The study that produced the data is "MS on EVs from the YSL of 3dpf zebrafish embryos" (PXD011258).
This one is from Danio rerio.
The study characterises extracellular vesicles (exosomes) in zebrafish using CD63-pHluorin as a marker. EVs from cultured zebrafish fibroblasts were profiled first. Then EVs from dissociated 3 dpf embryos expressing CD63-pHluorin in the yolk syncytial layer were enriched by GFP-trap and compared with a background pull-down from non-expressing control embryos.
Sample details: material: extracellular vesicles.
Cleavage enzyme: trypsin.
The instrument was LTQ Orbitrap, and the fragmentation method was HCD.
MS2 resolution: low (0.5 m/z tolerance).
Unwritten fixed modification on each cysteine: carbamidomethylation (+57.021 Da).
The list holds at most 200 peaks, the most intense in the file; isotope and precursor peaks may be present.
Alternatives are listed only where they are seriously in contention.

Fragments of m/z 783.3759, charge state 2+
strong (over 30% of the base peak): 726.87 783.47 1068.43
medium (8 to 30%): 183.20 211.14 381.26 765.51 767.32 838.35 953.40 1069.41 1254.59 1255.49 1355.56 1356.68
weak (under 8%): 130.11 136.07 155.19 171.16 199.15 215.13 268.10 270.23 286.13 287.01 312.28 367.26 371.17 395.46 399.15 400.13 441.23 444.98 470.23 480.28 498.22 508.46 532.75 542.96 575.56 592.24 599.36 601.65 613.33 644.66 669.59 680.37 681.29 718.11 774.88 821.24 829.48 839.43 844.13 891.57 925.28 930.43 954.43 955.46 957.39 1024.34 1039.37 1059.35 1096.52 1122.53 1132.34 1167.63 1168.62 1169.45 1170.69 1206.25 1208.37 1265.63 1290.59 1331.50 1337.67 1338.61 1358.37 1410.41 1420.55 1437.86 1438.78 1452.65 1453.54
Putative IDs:
1) LPTSVDDASATEFGR [firm]
Mods: none; Theoretical neutral mass: 1564.7369 Da; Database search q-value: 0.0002; From protein: Endosome/lysosome-associated apoptosis and autophagy regulator family member 2 isoform X1 (elapor2b, A0A8M2BBU3); Position in protein: 466-480; Organism: Danio rerio; Observed mass: 1564.737 Da
Assignments: 726.87 y14++, 1068.43 y10, 1254.59 y12, 1355.56 y13, 953.40 y9, 1069.41 y10 isotope, 838.35 y8, 211.14 b2, 1255.49 y12 isotope, 767.32 y7, 1356.68 y13 isotope, 183.20 a2, 381.26 b4-H2O, 480.28 b5-H2O, 613.33 b6, 1167.63 y11, 312.28 b3, 470.23 a5, 839.43 y8 isotope, 399.15 b4, 680.37 y6, 954.43 y9 isotope, 592.24 y5-NH3, 957.39 b10, 1452.65 y14, 498.22 b5, 371.17 a4, 1337.67 y13-H2O, 215.13 y2-NH3, 1453.54 y14 isotope